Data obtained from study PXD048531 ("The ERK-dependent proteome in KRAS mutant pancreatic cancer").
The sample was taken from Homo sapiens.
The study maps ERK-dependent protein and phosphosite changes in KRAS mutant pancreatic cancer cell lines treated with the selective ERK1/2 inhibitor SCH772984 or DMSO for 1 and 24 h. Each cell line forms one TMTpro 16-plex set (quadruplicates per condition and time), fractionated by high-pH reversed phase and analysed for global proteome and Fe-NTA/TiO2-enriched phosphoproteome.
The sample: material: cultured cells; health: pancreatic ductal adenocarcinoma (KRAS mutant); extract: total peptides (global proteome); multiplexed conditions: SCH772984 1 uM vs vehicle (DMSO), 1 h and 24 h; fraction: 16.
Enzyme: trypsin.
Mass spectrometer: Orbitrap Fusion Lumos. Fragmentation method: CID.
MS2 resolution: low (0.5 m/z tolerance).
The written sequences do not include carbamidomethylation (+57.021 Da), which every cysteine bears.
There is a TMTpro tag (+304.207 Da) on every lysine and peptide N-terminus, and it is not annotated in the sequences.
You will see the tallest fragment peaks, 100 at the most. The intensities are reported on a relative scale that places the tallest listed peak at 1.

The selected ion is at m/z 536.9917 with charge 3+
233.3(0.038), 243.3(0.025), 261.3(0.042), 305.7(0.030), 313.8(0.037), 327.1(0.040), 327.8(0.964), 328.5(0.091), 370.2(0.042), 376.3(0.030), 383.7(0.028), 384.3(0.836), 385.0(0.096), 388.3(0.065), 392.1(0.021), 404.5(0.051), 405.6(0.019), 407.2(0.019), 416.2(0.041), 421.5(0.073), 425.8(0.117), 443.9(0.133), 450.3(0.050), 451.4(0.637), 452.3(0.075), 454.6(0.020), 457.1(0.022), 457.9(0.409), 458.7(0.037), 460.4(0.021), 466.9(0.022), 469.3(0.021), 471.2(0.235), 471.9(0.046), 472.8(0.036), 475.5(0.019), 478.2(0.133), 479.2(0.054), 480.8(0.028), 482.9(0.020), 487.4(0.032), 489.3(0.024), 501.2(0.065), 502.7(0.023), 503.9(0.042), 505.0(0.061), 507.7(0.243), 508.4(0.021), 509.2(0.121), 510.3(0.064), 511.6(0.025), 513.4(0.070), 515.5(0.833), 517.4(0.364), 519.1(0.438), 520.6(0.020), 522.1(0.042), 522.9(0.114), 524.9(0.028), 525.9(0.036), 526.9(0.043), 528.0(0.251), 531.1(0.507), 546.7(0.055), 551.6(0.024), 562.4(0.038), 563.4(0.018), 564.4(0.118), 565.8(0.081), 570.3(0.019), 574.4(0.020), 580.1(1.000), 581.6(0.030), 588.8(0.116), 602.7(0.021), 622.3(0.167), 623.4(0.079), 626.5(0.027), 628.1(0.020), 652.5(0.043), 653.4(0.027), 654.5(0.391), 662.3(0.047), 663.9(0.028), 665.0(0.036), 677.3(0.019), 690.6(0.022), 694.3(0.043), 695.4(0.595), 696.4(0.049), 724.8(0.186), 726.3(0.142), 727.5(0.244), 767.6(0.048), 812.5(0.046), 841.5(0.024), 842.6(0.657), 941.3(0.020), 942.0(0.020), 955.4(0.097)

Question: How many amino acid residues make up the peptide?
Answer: Number of residues: 8.

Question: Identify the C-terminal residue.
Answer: The residue is lysine (K).

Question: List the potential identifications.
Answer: VIHLFDEK
Confidence: 99%

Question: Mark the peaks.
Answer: 327.8 b3^2+ | 376.3 a1 | 384.3 b4^2+ | 451.4 y1 | 452.3 y1 isotope | 457.9 b5^2+ | 478.2 y5^2+ | 515.5 b6^2+ | 517.4 b2 | 531.1 precursor-18^3+ | 562.4 y2-18 | 563.4 y2-18 isotope | 580.1 b7^2+ | 626.5 a3 | 654.5 b3 | 695.4 y3 | 696.4 y3 isotope | 767.6 b4 | 842.6 y4

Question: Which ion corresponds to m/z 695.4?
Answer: m/z 695.4 = y3; the last 3 residues (DEK), charge 1+.

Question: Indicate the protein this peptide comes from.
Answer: Translation initiation factor IF-3, mitochondrial (MTIF3, Q9H2K0), residues 86 to 93.

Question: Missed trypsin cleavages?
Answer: There are none.

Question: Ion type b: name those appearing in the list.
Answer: b2, b3, b4, b5, b6 and b7.